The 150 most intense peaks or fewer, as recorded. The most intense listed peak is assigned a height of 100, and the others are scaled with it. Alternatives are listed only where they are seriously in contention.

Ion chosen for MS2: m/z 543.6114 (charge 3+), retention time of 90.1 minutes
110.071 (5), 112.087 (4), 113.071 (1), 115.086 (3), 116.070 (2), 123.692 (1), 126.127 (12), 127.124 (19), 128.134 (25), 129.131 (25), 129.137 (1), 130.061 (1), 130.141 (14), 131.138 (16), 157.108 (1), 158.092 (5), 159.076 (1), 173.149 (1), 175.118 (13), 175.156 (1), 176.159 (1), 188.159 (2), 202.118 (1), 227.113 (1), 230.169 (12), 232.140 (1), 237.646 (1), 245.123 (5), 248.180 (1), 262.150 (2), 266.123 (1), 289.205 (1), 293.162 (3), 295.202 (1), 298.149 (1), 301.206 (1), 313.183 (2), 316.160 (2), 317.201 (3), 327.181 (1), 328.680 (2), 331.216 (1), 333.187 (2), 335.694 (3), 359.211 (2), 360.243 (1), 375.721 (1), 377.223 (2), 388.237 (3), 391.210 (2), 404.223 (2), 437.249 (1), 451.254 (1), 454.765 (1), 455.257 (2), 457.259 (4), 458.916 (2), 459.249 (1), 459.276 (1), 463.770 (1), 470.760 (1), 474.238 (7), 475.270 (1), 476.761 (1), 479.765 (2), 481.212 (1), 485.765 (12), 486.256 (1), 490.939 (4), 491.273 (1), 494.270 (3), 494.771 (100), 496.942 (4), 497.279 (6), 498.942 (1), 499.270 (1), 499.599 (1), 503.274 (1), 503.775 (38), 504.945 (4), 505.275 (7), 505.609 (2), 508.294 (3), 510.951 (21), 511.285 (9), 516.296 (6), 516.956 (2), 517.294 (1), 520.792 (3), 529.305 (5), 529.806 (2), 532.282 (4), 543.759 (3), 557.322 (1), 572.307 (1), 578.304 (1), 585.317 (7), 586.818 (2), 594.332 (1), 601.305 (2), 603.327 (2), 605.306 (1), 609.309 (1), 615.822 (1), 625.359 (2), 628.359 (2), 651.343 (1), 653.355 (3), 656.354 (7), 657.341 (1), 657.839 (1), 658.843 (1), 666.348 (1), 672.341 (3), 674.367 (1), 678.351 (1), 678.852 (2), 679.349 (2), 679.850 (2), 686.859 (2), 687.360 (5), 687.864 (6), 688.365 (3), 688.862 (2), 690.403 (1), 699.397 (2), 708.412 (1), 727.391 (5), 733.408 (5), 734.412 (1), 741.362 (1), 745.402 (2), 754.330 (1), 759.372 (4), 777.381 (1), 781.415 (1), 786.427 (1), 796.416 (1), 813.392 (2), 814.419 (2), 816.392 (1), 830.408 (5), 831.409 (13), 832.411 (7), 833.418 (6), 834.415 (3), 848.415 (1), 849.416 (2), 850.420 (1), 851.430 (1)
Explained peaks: Imm-H at 110.071 | Imm-R-NH3 at 112.087 | reporter at 126.127 | reporter at 127.124 | reporter at 128.134 | reporter at 129.131 | reporter at 129.137 | reporter at 130.141 | reporter at 131.138 | y1-H2O at 157.108 | y1-NH3 at 158.092 | y1 at 175.118 | cleaved tag at 230.169 | y2 at 232.140 | b1 at 301.206 | b5++ at 327.181 | a2 at 360.243 | y7-H3PO4++ at 375.721 | b2 at 388.237 | b6++ at 391.210 | b3 at 459.276 | y5-H3PO4 at 497.279 | precursor-H3PO4+++ at 510.951 | precursor-H3PO4+++ iso1 at 511.285 | b4 at 516.296 | y11-H3PO4++ at 572.307 | y12-H3PO4++ at 615.822 | a5 at 625.359 | b5 at 653.355 | b6 at 781.415 | y7-H2O at 830.408 | y7 at 848.415
Proposed peptides:
1. (+229.16)-ASAGHQPRPVS(+79.97)GR 99%
PTMs: a TMT 6/10/11-plex tag on the N-terminus and phosphorylation on S11
Molecular formula: C62[13C]4H111N23[15N]O22P
Precursor error: -1.4 ppm
Backbone bonds with an ion: 8 of 12
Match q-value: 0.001
Stretches of unproven order: P7-S11

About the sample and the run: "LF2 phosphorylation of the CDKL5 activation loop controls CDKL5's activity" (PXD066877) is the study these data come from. Sample species: Chlamydomonas reinhardtii. Sample conditions: method: TMT 6-plex, Q Exactive Plus. Proteins were subjected to digestion with trypsin. Fragmentation technique: HCD.